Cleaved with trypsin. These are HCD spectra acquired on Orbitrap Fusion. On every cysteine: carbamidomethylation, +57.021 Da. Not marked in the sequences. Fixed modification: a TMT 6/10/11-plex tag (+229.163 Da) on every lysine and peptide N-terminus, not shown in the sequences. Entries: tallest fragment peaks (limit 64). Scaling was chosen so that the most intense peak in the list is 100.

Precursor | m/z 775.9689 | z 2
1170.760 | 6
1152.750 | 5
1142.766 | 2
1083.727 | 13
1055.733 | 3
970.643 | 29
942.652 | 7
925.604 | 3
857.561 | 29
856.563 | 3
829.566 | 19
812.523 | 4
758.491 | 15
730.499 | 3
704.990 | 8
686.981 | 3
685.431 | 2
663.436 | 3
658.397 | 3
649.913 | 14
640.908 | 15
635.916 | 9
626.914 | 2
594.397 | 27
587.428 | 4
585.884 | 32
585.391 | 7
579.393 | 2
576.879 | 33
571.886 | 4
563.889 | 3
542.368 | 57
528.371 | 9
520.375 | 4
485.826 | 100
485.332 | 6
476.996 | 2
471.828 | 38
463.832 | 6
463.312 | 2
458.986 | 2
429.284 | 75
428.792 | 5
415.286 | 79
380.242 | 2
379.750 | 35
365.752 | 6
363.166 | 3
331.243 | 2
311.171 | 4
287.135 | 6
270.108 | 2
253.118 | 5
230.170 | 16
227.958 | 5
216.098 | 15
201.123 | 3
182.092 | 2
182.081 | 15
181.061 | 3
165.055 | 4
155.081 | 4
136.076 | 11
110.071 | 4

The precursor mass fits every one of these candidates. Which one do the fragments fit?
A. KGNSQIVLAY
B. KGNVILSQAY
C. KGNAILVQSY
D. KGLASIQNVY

Best fit: B

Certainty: 99%
Assignments: 182.081 y1; 253.118 y2; 587.428 b1; 758.491 b3; 857.561 b4; 970.643 b5; 485.826 b5++; 1083.727 b6; 542.368 b6++; 1170.760 b7; 585.884 b7++; 649.913 b8++; 685.431 b9++; 363.166 y3-H2O; 1152.750 b7-H2O; 576.879 b7-H2O++; 640.908 b8-H2O++; 730.499 a3; 829.566 a4; 942.652 a5; 1055.733 a6; 1142.766 a7; 201.123 int(LS); 216.098 int(SQ); 287.135 int(SQA); 136.076 Imm-Y; 230.170 whole tag